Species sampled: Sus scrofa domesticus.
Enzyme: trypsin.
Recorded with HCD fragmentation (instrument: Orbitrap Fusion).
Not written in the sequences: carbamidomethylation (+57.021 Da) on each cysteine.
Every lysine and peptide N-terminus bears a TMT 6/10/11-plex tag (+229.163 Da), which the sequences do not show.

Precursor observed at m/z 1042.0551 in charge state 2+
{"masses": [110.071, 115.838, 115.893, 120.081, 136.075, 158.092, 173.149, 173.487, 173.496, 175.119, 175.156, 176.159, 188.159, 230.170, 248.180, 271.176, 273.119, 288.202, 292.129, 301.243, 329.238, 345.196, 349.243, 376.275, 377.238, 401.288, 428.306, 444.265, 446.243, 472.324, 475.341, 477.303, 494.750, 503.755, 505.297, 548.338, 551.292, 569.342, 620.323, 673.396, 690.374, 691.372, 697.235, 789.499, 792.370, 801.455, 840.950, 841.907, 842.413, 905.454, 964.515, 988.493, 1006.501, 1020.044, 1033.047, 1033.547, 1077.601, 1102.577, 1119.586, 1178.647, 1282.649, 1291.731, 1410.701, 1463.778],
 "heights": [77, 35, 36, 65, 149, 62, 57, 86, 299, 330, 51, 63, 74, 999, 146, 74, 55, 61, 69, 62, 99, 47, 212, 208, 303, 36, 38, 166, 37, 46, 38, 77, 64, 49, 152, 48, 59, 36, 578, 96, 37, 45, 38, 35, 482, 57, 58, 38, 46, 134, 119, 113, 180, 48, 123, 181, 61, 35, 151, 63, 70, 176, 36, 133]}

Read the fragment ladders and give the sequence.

The 2+ precursor at m/z 1042.0551 corresponds to a neutral mass of 2082.096 Da.

y ions read from the C-terminal end; the starting point is water plus a proton (19.018):
y1 175.119: +156.101 = R
y2 288.202: +113.083 = L/I
y3 401.288: +113.086 = L/I
y4 472.324: +71.036 = A
y6 673.396: +201.072 = a gap, perhaps N + S
y7 801.455: +128.059 = Q
y8 964.515: +163.060 = Y
y9 1077.601: +113.086 = L/I
y10 1178.647: +101.046 = T
y11 1291.731: +113.084 = L/I
y13 1463.778: +172.047 = a gap, perhaps D + G
From: last y ion; to: whole peptide (MH+); difference: 619.32 = residues left unassigned

b ions, from the N-terminus, starting at a proton (1.007):
b1 377.238: +376.231 = F with the terminal +229.16
b2 505.297: +128.059 = Q
b3 620.323: +115.026 = D
b5 792.370: +172.047 = a gap, perhaps D + G
b6 905.454: +113.084 = L/I
b7 1006.501: +101.047 = T
b8 1119.586: +113.085 = L/I
b9 1282.649: +163.063 = Y
b10 1410.701: +128.052 = Q

Result: FQD[172.047 Da]LTLYQ[201.072 Da]ALLR, incomplete where a mass is shown. Read L as L or I.

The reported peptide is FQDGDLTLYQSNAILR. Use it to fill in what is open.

172.047 = GD (calculated 172.048)
201.072 = SN (calculated 201.075)
Total: 2082.095 Da calculated, 2082.096 Da from the precursor.

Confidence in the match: firm, 99%
Peak labels: imm F at 120.081; imm Y at 136.075; y1-NH3 at 158.092; y1 at 175.119; tag ion at 230.170; y2-NH3 at 271.176; internal-SNA at 273.119; y2 at 288.202; internal-YQ at 292.129; a1 at 349.243; b1 at 377.238; y3 at 401.288; y4 at 472.324; a2 at 477.303; b2 at 505.297; y5-NH3 at 569.342; b3 at 620.323; y6 at 673.396; b5 at 792.370; y7 at 801.455; b6 at 905.454; y8 at 964.515; b7-H2O at 988.493; b7 at 1006.501; parent-H2O^2 at 1033.047; parent-NH3^2 at 1033.547; y9 at 1077.601; b8 at 1119.586; y10 at 1178.647; b9 at 1282.649; y11 at 1291.731; b10 at 1410.701; y13 at 1463.778